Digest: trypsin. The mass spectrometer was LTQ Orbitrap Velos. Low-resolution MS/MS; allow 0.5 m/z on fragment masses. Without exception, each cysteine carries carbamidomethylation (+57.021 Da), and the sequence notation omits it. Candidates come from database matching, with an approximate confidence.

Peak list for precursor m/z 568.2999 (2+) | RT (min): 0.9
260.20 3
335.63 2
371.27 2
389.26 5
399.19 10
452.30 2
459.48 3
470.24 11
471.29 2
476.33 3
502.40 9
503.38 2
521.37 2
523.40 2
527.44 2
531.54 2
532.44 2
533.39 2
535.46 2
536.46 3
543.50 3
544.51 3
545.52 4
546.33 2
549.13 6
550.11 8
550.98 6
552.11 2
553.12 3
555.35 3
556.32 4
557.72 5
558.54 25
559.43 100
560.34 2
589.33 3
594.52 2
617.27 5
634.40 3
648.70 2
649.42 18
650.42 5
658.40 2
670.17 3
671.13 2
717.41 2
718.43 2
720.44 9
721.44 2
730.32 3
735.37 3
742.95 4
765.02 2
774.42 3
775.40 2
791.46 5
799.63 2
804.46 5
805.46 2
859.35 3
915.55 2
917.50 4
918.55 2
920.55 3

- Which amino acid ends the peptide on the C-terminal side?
  Lysine (K).

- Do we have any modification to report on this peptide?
  None to report.

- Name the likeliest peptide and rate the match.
  1) QSEAAFLEIK [almost certain, 99%]

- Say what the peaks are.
  y2 260.20
y3 389.26
y4 502.40
y5 649.42
y6 720.44
y7 791.46
y8 920.55
b6 634.40
y3-18 371.27
y7-17 774.42
b4-17 399.19
b5-17 470.24
b6-17 617.27
b7-17 730.32
b8-17 859.35
parent-18^2 559.43
b5-17 isotope 471.29
y4 isotope 503.38
y5 isotope 650.42
y6 isotope 721.44